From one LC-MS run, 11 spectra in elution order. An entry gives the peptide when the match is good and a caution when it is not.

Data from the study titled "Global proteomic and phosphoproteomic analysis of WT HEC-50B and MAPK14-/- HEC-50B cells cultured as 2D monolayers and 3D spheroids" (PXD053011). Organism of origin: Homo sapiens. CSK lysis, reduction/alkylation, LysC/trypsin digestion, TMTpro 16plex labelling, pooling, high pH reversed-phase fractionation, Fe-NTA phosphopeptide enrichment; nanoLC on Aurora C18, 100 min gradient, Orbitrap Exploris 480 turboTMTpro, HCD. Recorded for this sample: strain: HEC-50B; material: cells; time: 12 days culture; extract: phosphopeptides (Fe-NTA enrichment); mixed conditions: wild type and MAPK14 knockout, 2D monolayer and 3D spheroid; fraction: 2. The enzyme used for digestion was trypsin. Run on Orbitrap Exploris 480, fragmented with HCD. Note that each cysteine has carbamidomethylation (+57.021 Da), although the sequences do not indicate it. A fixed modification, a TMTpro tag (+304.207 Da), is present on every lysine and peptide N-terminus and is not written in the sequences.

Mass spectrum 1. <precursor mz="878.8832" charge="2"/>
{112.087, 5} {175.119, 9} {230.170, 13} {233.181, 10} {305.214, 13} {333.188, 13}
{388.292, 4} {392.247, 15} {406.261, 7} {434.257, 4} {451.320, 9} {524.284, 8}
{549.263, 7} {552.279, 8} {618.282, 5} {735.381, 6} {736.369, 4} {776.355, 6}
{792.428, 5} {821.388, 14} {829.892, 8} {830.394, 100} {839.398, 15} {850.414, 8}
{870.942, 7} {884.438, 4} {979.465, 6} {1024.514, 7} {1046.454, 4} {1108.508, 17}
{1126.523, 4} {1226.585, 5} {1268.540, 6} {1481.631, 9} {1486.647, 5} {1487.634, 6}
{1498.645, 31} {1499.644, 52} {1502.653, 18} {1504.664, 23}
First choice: SCPSFSAS[Phospho]SEGTR (medium); SCPSFS[Phospho]ASSEGTR (very low)
The site of the modification is ambiguous.
Peak assignments (top candidate):
| m/z | ion |
|---|---|
| 112.09 | R-NH3 immonium |
| 175.12 | y1 |
| 305.21 | intact tag |
| 333.19 | y3 |
| 392.25 | b1 |
| 524.28 | a2 |
| 549.26 | y5 |
| 552.28 | b2 |
| 618.28 | y6-H3PO4 |
| 736.37 | b4 |
| 776.36 | y8-H3PO4 |
| 829.89 | precursor-H3PO4 2+ |

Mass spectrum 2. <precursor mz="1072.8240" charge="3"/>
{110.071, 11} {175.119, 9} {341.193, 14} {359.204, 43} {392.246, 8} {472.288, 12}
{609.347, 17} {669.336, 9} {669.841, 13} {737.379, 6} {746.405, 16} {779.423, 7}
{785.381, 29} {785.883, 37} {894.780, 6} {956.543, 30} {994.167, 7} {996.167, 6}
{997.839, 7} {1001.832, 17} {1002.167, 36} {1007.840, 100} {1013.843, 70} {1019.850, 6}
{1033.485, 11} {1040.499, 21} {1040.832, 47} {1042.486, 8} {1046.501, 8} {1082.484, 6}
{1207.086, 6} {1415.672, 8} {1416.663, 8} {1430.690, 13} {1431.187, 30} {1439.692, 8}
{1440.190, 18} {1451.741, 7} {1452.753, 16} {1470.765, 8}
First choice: SGSGSVGNGSSRYS[Phospho]PSQNS[Phospho]PIHHIPSR (medium); SGSGSVGNGSSRYS[Phospho]PS[Phospho]QNSPIHHIPSR (very low)
The site of the modification is ambiguous.
Peak assignments (top candidate):
| m/z | ion |
|---|---|
| 110.07 | H immonium |
| 175.12 | y1 |
| 341.19 | y3-H2O |
| 359.20 | y3 |
| 392.25 | b1 |
| 472.29 | y4 |
| 609.35 | y5 |
| 669.34 | b12 2+ |
| 669.84 | b12 2+ isotope |
| 746.41 | y6 |
| 779.42 | b6 |
| 785.38 | b14-H3PO4 2+ |
| 785.88 | b14-H3PO4 2+ isotope |
| 956.54 | y8 |
| 1451.74 | y13-H3PO4 |

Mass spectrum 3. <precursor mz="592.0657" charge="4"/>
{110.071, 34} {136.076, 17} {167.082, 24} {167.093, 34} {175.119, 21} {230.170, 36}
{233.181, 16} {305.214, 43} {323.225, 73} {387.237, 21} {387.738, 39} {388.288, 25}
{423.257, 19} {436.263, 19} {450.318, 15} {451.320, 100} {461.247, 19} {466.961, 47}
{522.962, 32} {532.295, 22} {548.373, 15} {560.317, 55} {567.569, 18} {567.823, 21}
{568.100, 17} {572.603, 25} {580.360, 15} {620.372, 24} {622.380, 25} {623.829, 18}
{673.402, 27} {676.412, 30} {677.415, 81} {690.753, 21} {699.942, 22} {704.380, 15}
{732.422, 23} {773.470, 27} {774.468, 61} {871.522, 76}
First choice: GINT[Phospho]LVTYDMVPEPK (low); GINTLVTY[Phospho]DMVPEPK (very low)
The site of the modification is ambiguous.
Peak assignments (top candidate):
| m/z | ion |
|---|---|
| 136.08 | Y immonium |
| 305.21 | intact tag |
| 387.74 | y4 2+ |
| 451.32 | y1 |
| 548.37 | y2 |
| 567.57 | precursor-H3PO4 4+ |
| 567.82 | precursor-H3PO4 4+ isotope |
| 677.42 | y3 |
| 774.47 | y4 |

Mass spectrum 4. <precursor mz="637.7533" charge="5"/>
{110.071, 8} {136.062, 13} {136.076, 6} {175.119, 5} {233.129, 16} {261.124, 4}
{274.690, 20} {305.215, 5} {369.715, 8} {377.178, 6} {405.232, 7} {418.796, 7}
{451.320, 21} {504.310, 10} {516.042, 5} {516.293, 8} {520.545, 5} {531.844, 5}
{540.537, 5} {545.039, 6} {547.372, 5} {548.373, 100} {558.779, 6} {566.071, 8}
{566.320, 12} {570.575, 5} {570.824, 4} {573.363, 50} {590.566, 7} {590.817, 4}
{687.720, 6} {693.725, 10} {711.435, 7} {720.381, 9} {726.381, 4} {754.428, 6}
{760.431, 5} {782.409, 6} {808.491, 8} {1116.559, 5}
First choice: VKPET[Phospho]PPRQSHSGSISPYPK (medium); VKPETPPRQSHSGSIS[Phospho]PYPK (very low)
The site of the modification is ambiguous.
Peak assignments (top candidate):
| m/z | ion |
|---|---|
| 110.07 | H immonium |
| 136.08 | Y immonium |
| 233.13 | PY-CO internal |
| 261.12 | PY internal |
| 274.69 | y2 2+ |
| 305.22 | intact tag |
| 418.80 | b2 2+ |
| 451.32 | y1 |
| 531.84 | b4 2+ |
| 548.37 | y2 |
| 573.36 | b5-H3PO4 2+ |
| 711.44 | y3 |
| 726.38 | b14 3+ |
| 808.49 | y4 |

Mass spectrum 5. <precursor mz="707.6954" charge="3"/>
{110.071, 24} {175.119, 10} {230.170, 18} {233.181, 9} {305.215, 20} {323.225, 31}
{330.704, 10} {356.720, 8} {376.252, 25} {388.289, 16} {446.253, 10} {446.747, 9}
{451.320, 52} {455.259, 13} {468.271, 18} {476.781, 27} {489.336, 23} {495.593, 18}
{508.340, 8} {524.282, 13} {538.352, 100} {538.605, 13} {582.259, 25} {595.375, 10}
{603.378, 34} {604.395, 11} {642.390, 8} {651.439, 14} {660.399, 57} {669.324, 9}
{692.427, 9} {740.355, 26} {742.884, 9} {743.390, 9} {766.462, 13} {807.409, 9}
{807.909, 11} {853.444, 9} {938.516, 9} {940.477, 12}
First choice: AINGPTS[Phospho]ASGDDISK (low); AINGPT[Phospho]SASGDDISK (very low); AINGPTSAS[Phospho]GDDISK (very low)
The site of the modification is ambiguous.
Peak assignments (top candidate):
| m/z | ion |
|---|---|
| 305.22 | intact tag |
| 376.25 | b1 |
| 451.32 | y1 |
| 489.34 | b2 |
| 538.35 | y2 |
| 603.38 | b3 |
| 642.39 | b4-H2O |
| 651.44 | y3 |
| 660.40 | b4 |
| 766.46 | y4 |
| 938.52 | y6 |

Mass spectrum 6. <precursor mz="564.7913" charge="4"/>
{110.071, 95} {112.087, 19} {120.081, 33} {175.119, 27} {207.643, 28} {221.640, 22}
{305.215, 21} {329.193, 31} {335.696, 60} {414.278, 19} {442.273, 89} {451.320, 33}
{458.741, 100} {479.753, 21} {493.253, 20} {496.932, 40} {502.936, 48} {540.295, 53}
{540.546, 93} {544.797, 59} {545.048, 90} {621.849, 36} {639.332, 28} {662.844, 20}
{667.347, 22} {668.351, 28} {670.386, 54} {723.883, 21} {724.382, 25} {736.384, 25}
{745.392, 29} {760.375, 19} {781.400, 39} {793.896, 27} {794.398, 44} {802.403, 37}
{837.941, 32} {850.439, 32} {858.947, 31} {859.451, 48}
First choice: HIDFSLRS[Phospho]PYGGGRPGR (fairly high)
Peak assignments:
| m/z | ion |
|---|---|
| 110.07 | H immonium |
| 112.09 | R-NH3 immonium |
| 120.08 | F immonium |
| 175.12 | y1 |
| 221.64 | b1 2+ |
| 305.22 | intact tag |
| 329.19 | y3 |
| 335.70 | b3 2+ |
| 414.28 | a1 |
| 442.27 | b1 |
| 458.74 | y9 2+ |
| 493.25 | y10-H3PO4 2+ |
| 540.30 | precursor-H3PO4 4+ |
| 540.55 | precursor-H3PO4 4+ isotope |
| 621.85 | b8-H3PO4 2+ |
| 639.33 | y7-NH3 |
| 670.39 | b3 |
| 802.40 | y8-NH3 |
| 858.95 | y16-H3PO4 2+ |
| 859.45 | y16-H3PO4 2+ isotope |

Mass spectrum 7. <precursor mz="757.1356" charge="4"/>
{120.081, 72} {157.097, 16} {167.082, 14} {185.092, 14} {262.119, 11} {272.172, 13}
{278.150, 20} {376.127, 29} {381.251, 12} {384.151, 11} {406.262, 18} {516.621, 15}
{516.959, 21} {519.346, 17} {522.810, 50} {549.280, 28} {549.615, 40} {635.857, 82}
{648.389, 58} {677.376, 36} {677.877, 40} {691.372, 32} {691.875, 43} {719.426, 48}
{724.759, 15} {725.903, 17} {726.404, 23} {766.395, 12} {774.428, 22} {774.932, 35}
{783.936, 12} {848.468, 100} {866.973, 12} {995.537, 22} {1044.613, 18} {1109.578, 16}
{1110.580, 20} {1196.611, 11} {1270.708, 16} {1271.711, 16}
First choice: TLEAEFNSPSPPT[Phospho]PEPGEGPRK (high)
Peak assignments:
| m/z | ion |
|---|---|
| 120.08 | F immonium |
| 157.10 | SP-CO internal |
| 167.08 | SP-H2O internal |
| 185.09 | SP internal |
| 262.12 | FN internal |
| 376.13 | PPT[Phospho] internal |
| 381.25 | y4 2+ |
| 406.26 | b1 |
| 519.35 | b2 |
| 522.81 | y7 2+ |
| 549.28 | y12 3+ |
| 549.62 | y12 3+ isotope |
| 635.86 | y9 2+ |
| 648.39 | b3 |
| 677.38 | y10-H3PO4 2+ |
| 677.88 | y10-H3PO4 2+ isotope |
| 719.43 | b4 |
| 725.90 | y11-H3PO4 2+ |
| 726.40 | y11-H3PO4 2+ isotope |
| 774.43 | y12-H3PO4 2+ |
| 774.93 | y12-H3PO4 2+ isotope |
| 848.47 | b5 |
| 995.54 | b6 |
| 1044.61 | y7 |
| 1109.58 | b7 |
| 1110.58 | b7 isotope |
| 1196.61 | b8 |
| 1270.71 | y9 |
| 1271.71 | y9 isotope |

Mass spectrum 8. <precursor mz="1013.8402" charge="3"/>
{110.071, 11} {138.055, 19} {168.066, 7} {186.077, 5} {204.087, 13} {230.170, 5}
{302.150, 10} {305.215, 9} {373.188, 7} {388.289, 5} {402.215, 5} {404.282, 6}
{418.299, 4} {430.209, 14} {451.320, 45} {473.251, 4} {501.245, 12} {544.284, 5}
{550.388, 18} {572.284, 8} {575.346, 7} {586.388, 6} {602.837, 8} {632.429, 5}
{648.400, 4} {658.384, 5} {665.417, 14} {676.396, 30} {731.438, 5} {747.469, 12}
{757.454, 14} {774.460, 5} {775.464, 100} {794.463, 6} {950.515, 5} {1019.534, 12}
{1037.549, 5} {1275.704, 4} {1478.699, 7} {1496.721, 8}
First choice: VGNTVPFGAGAAVGGGGGSSSSS[Phospho]EDVK (low); VGNTVPFGAGAAVGGGGGSSSS[Phospho]SEDVK (low); VGNTVPFGAGAAVGGGGGSSS[Phospho]SSEDVK (very low)
The site of the modification is ambiguous.
Peak assignments (top candidate):
| m/z | ion |
|---|---|
| 302.15 | PFG internal |
| 305.22 | intact tag |
| 373.19 | PFGA internal |
| 404.28 | b1 |
| 430.21 | PFGAG internal |
| 451.32 | y1 |
| 501.25 | PFGAGA internal |
| 550.39 | y2 |
| 575.35 | b3 |
| 648.40 | a4 |
| 658.38 | b4-H2O |
| 665.42 | y3 |
| 676.40 | b4 |
| 747.47 | a5 |
| 757.45 | b5-H2O |
| 775.46 | b5 |
| 794.46 | y4 |
| 950.52 | y6-H3PO4 |
| 1037.55 | y7-H3PO4 |
| 1275.70 | b11 |
| 1496.72 | y14-H3PO4 |

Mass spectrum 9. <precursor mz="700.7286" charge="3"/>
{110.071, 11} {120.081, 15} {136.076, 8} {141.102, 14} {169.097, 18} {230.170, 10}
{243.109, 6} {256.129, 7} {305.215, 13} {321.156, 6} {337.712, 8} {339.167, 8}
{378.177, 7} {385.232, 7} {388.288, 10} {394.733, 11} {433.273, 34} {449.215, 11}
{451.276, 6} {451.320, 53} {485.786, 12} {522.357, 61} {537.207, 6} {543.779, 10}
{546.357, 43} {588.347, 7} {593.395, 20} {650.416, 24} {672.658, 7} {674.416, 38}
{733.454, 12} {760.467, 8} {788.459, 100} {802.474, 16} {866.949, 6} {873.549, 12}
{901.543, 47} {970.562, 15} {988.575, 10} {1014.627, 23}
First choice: GALQNIIPAST[Phospho]GAAK (low); GALQNIIPAS[Phospho]TGAAK (low)
The site of the modification is ambiguous.
Peak assignments (top candidate):
| m/z | ion |
|---|---|
| 141.10 | PA-CO internal |
| 169.10 | PA internal |
| 243.11 | QN internal |
| 256.13 | PAS internal |
| 305.22 | intact tag |
| 433.27 | b2 |
| 451.32 | y1 |
| 522.36 | y2 |
| 543.78 | y8 2+ |
| 546.36 | b3 |
| 593.40 | y3 |
| 650.42 | y4 |
| 674.42 | b4 |
| 733.45 | y5-H3PO4 |
| 760.47 | a5 |
| 788.46 | b5 |
| 873.55 | a6 |
| 901.54 | b6 |
| 988.58 | y8-H3PO4 |
| 1014.63 | b7 |

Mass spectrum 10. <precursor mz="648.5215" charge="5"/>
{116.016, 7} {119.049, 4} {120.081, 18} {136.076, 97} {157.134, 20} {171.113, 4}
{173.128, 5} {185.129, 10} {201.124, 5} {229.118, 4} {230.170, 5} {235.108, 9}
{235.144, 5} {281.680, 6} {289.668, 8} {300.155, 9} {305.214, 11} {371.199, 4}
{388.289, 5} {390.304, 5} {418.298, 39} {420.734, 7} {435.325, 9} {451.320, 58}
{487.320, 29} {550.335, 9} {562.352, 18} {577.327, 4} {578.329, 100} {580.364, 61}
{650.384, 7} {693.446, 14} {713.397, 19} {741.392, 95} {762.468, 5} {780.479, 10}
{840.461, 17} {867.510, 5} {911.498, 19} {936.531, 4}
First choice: LCYVALDFEQEMATAASS[Phospho]SSLEK (low); LCYVALDFEQEMATAAS[Phospho]SSSLEK (very low); LCYVALDFEQEMAT[Phospho]AASSSSLEK (very low)
The site of the modification is ambiguous.
Peak assignments (top candidate):
| m/z | ion |
|---|---|
| 120.08 | F immonium |
| 136.08 | Y immonium |
| 157.13 | AL-CO internal |
| 171.11 | VA internal |
| 173.13 | SL-CO internal |
| 185.13 | AL internal |
| 201.12 | SL internal |
| 229.12 | LD internal |
| 281.68 | y2-H2O 2+ |
| 300.16 | ALD internal |
| 305.21 | intact tag |
| 390.30 | a1 |
| 418.30 | b1 |
| 451.32 | y1 |
| 550.34 | a2 |
| 562.35 | y2-H2O |
| 578.33 | b2 |
| 580.36 | y2 |
| 693.45 | y3 |
| 713.40 | a3 |
| 741.39 | b3 |
| 762.47 | y4-H2O |
| 780.48 | y4 |
| 840.46 | b4 |
| 867.51 | y5 |
| 911.50 | b5 |
| 936.53 | y6-H3PO4 |

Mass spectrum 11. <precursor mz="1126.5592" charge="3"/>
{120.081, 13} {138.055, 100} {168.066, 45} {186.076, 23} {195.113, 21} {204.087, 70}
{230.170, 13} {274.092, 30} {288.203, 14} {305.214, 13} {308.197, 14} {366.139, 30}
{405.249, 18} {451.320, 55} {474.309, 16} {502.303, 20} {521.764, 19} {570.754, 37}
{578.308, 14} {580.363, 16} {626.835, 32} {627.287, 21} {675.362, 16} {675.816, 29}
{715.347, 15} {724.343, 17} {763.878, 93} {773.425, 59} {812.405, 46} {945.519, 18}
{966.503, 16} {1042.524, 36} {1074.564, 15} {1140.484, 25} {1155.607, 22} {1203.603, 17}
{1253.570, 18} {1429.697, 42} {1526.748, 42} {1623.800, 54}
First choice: RENS[Phospho]PGDLPPPPLPPPEEEASWALELR (fairly high)
Peak assignments:
| m/z | ion |
|---|---|
| 195.11 | PP internal |
| 288.20 | y2 |
| 305.21 | intact tag |
| 308.20 | LPP internal |
| 405.25 | LPPP internal |
| 502.30 | PPPPL internal |
| 521.76 | b7-H3PO4 2+ |
| 570.75 | b7 2+ |
| 578.31 | b8-H3PO4 2+ |
| 626.84 | b9-H3PO4 2+ |
| 627.29 | b8 2+ |
| 675.36 | b10-H3PO4 2+ |
| 675.82 | b9 2+ |
| 715.35 | y12 2+ |
| 724.34 | b10 2+ |
| 763.88 | y13 2+ |
| 773.43 | b4-H3PO4 |
| 812.41 | y14 2+ |
| 945.52 | y8 |
| 1042.52 | b7-H3PO4 |
| 1074.56 | y9 |
| 1140.48 | b7 |
| 1155.61 | b8-H3PO4 |
| 1203.60 | y10 |
| 1253.57 | b8 |
| 1429.70 | y12 |
| 1526.75 | y13 |
| 1623.80 | y14 |